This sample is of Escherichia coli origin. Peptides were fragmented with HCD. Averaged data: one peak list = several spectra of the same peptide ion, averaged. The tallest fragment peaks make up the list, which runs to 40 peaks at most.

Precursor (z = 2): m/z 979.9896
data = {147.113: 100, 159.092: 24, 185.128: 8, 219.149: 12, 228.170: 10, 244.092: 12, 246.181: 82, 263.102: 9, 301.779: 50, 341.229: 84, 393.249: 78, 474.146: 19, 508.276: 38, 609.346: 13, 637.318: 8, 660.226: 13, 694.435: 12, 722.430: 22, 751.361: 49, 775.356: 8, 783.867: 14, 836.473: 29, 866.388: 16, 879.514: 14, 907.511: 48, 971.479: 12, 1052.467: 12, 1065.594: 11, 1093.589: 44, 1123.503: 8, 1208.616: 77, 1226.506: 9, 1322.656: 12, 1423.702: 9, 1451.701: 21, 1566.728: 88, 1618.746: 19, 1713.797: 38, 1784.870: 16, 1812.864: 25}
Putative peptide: IARPGNINAWDNEDFVK, high, 99%
Modifications: none | Formula: C87H131N25O27 | Theoretical neutral mass: 1957.9646 Da | Intensity explained: 93% | Species: Escherichia coli | Order not fixed by the main ion series: I1-A2, P4-N6
Matched peaks: y1 at 147.113 | y2 at 246.181 | y3 at 393.249 | y4 at 508.276 | y5 at 637.318 | y6 at 751.361 | y7 at 866.388 | y8 at 1052.467 | y9 at 1123.503 | y14 at 1618.746 | b2 at 185.128 | b3 at 341.229 | b6 at 609.346 | b7 at 722.430 | b8 at 836.473 | b9 at 907.511 | b10 at 1093.589 | b11 at 1208.616 | b12 at 1322.656 | b13 at 1451.701 | b14 at 1566.728 | b14^2 at 783.867 | b15 at 1713.797 | b16 at 1812.864 | y2-18 at 228.170 | b14-17^2 at 775.356 | a7 at 694.435 | a9 at 879.514 | a10 at 1065.594 | a13 at 1423.702 | a16 at 1784.870 | parent-17^2 at 971.479 | int. NE at 244.092 | int. DF at 263.102 | int. DNED at 474.146 | imm(W) at 159.092